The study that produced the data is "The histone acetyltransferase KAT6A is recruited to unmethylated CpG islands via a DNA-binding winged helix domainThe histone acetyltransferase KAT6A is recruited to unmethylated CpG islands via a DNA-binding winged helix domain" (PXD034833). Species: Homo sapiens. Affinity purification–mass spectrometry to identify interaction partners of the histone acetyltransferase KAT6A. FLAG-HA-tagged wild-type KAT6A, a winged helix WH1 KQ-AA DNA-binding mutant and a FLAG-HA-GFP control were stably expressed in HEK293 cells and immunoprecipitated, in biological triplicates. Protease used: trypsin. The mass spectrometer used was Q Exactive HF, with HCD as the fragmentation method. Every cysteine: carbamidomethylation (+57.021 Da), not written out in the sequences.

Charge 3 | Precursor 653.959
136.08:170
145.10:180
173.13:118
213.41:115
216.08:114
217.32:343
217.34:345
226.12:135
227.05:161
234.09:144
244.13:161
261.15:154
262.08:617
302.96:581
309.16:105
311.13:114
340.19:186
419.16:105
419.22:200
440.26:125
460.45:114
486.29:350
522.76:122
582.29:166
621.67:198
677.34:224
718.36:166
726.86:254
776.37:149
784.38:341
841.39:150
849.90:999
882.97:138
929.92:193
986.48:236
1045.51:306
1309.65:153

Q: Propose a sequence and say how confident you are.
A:
1. TCMDVLRENQMYGTNK (almost certain)

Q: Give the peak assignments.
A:
261.15  y2+ +NK
419.22  y4+ +GT
582.29  y5+ +Y
841.39  y7+ +QM
677.34  y11++
726.86  y12++ +V
784.38  y13++ +D
849.90  y14++ +M
929.92  y15++ +C
262.08  b2+ +TC
244.13  y2-NH3+
718.36  y12-NH3++
234.09  a2+
136.08  immonium Y

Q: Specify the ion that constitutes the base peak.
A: The ion y14++ gives the peak at m/z 849.90; it corresponds to the last 14 residues (MDVLRENQMYGTNK), charge 2+.

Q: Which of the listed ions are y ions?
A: y2, y4, y5, y7, y11, y12, y13, y14 and y15.